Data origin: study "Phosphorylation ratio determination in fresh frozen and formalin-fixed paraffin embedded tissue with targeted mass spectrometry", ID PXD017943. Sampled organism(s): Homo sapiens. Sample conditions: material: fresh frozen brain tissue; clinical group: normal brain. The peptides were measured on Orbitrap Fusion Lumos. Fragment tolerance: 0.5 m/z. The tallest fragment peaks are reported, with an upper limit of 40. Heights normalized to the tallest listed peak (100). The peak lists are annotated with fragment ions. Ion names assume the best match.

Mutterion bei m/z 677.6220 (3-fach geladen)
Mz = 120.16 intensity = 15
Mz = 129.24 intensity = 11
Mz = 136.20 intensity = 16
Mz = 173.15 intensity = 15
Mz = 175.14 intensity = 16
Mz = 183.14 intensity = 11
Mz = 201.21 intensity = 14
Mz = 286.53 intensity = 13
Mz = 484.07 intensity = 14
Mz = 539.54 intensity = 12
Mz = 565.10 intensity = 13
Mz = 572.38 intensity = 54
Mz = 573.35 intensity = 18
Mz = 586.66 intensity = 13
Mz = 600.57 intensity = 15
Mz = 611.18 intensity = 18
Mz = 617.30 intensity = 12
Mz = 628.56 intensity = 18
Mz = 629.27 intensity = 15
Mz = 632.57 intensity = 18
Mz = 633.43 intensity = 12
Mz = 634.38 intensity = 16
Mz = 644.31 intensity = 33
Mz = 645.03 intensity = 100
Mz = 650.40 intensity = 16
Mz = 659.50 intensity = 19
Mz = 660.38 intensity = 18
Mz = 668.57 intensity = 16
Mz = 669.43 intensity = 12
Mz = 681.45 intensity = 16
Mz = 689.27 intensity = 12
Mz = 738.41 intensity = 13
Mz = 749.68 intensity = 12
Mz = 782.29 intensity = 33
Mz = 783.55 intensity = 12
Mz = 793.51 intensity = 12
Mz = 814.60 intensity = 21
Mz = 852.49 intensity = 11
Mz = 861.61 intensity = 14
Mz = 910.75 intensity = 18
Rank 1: unknown
Observed mass: 2029.844 Da